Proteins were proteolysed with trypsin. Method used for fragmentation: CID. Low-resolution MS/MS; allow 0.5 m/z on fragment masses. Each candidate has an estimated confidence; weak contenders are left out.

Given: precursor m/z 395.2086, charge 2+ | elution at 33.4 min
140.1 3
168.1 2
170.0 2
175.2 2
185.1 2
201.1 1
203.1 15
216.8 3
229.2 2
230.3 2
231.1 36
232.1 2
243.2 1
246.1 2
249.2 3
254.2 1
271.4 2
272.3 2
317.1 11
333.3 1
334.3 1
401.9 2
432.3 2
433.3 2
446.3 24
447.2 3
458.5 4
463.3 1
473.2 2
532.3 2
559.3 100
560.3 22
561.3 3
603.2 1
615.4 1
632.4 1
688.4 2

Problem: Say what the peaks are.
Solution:
a2 203.1
b2 231.1
y3 317.1
y4 446.3
y4+i 447.2
b4 473.2
y5 559.3
y5+i 560.3

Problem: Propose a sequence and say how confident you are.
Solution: TELEAAR
How sure: 99%

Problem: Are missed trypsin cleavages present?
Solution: No.

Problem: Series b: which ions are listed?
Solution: b2 and b4.

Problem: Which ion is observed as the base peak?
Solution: m/z 559.3, ion y5, the last 5 residues (LEAAR), charge 1+.